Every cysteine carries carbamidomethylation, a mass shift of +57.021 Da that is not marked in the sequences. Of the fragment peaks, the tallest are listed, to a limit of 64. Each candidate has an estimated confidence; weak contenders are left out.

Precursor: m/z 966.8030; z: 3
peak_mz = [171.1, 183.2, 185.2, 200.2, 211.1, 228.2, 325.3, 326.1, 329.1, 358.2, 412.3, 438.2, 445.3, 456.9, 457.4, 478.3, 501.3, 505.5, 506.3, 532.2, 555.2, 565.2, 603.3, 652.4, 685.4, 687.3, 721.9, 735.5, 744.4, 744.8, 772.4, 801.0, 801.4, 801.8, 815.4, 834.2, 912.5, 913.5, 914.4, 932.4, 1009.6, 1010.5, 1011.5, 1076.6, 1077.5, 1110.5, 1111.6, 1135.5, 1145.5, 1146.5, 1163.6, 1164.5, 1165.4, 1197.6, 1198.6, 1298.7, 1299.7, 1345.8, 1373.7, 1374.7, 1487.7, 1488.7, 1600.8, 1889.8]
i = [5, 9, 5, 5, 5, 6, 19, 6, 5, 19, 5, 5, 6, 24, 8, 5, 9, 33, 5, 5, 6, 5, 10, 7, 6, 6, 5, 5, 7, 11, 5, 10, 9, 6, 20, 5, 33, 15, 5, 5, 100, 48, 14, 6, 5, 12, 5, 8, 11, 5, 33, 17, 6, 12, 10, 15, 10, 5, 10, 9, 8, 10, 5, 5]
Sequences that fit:
1. IRGSSPSSCGSSPLNITSTPPPDASSPGGK 99%
Monoisotopic mass: 2897.3825 Da
Precursor mass error: +1.6 ppm
Intensity explained: 75%
Cleavages seen: 18 of 29
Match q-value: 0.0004
Observed mass: 2897.387 Da
Residues the ladder does not order: I1-S5, P6-S7, G10-S11, P13-L14, P22-D23, P27-K30
Labelled peaks: 1009.6 (y11), 1010.5 (y11 isotope), 505.5 (y11^2+), 912.5 (y10), 1163.6 (b12), 456.9 (y10^2+), 815.4 (y9), 358.2 (y4), 1164.5 (b12 isotope), 913.5 (y10 isotope), 1298.7 (y14), 1110.5 (y12), 1197.6 (y13), 744.8 (b15^2+), 1145.5 (b12-H2O), 603.3 (y7), 1198.6 (y13 isotope), 801.0 (b16^2+), 1299.7 (y14 isotope), 1373.7 (b14), 1374.7 (b14 isotope), 501.3 (b5), 1487.7 (b15), 1135.5 (a12), 445.3 (y5), 685.4 (b7), 1076.6 (b11), 687.3 (b14^2+), 1600.8 (b16), 772.4 (b8), 735.5 (b15-H2O^2+), 1111.6 (y12 isotope), 532.2 (y6), 1345.8 (a14), 1889.8 (b19), 932.4 (b9)

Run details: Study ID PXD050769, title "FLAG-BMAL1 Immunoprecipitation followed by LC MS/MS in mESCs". The sample analysed here came from Mus musculus. Conditions of this sample: strain: embryonic stem cells; material: nuclear extract; genotype: FLAG-BMAL1 expressing; treatment: anti-FLAG immunoprecipitation; extract: anti-FLAG pull-down, on-bead tryptic digest. Protease for the digest: trypsin. Precursors were fragmented using HCD; instrument: LTQ Orbitrap. MS2 resolution: low (0.5 m/z tolerance).